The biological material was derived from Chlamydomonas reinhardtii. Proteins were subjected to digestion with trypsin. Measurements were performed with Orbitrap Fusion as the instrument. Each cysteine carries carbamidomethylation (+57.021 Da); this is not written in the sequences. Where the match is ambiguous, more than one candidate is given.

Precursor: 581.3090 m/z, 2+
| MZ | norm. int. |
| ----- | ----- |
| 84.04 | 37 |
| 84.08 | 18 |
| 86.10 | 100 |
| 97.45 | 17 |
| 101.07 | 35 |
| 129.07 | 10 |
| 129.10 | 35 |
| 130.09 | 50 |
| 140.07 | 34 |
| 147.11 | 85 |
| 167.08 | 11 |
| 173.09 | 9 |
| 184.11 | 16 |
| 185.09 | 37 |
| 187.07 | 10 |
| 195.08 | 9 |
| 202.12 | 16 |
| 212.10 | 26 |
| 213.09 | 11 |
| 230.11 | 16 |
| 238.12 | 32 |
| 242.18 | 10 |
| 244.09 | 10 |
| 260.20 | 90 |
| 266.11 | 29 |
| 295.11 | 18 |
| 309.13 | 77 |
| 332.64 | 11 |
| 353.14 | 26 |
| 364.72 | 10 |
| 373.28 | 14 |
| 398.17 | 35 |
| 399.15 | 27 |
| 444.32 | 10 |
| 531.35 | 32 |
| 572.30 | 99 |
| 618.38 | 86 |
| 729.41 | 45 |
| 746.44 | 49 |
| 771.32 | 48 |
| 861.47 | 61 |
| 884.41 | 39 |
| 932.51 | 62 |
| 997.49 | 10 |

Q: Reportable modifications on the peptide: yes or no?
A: No modification to report.

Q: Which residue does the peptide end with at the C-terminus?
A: Lysine, i.e. K.

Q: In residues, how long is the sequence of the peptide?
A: Residues: 11.

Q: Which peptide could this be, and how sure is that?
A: QTADQSSAILK
Confidence: almost certain
Alternative assignments: n/a

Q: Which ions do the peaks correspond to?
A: 147.11 y1; 260.20 y2; 373.28 y3; 444.32 y4; 531.35 y5; 618.38 y6; 746.44 y7; 861.47 y8; 932.51 y9; 230.11 b2; 129.10 y1-H2O; 130.09 y1-NH3; 242.18 y2-H2O; 729.41 y7-NH3; 364.72 y7-H2O^2; 212.10 b2-H2O; 213.09 b2-NH3; 398.17 b4-H2O; 399.15 b4-NH3; 771.32 b8-H2O; 884.41 b9-H2O; 997.49 b10-H2O; 101.07 a1; 202.12 a2; 572.30 prec-H2O^2; 173.09 int(TA); 187.07 int(AD); 244.09 int(DQ); 84.04 imm(Q-NH3); 84.08 imm(K-NH3); 86.10 imm(L/I)

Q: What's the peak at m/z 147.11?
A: The signal at m/z 147.11 is annotated y1: the last residue (K), charge 1+.

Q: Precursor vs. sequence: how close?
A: Since the calculated m/z is 581.3091, the error works out to -0.2 ppm.